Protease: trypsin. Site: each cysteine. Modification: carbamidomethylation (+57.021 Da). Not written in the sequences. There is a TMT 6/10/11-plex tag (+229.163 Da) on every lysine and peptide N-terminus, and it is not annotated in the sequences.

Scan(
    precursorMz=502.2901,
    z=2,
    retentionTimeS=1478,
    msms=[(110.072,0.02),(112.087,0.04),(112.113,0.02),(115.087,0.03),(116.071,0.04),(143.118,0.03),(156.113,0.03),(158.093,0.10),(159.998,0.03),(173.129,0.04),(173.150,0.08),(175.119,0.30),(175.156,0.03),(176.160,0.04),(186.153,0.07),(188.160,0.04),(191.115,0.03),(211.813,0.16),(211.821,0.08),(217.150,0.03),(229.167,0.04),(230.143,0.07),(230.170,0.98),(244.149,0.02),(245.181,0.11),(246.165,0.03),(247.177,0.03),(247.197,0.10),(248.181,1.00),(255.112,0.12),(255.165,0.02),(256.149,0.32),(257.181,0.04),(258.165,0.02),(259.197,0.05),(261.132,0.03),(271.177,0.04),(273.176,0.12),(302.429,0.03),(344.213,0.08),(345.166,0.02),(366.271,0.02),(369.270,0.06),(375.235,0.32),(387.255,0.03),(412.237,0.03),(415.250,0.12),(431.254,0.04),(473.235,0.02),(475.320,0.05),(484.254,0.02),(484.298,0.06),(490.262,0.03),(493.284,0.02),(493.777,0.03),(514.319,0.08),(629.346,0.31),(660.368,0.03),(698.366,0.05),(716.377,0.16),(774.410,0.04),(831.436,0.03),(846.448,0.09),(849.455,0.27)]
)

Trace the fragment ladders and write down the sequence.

The precursor, m/z 502.2901 with charge state 2+, has neutral mass 1002.566 Da.

y ladder from the C-terminus, baseline water + proton = 19.018:
y1 175.119: +156.101 = R
y3 375.235: +200.116 = possibly L/I + S, or T + V
y4 490.262: +115.027 = D
y6 660.368: +170.106 = possibly A + V, or G + L/I
Gap from the last y ion to MH+: 343.20 = N with the terminal +229.16

Starting from a proton (1.007), the b series reads from the N-terminus:
b1 344.213: +343.206 = N with the terminal +229.16
b2 415.250: +71.037 = A
b3 514.319: +99.069 = V
b4 629.346: +115.027 = D
b5 716.377: +87.031 = S
Step from the last b ion to MH+ less water: 269.19 = possibly L/I + R

From b 716.377, y 175.119 and the neutral mass: 113.08 = L/I

The sequence assigned to this spectrum is NAVDSLR, and its computed mass is 1002.566 Da. Telling L from I takes more than these masses.

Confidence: 0.99
Peak assignments:
mz,ion
112.09,imm(R-NH3)
158.09,y1-NH3
175.12,y1
230.17,tag ion
271.18,y2-NH3
344.21,b1
375.24,y3
387.26,a2
415.25,b2
473.24,y4-NH3
490.26,y4
493.28,precursor-H2O++
493.78,precursor-NH3++
514.32,b3
629.35,b4
660.37,y6
698.37,b5-H2O
716.38,b5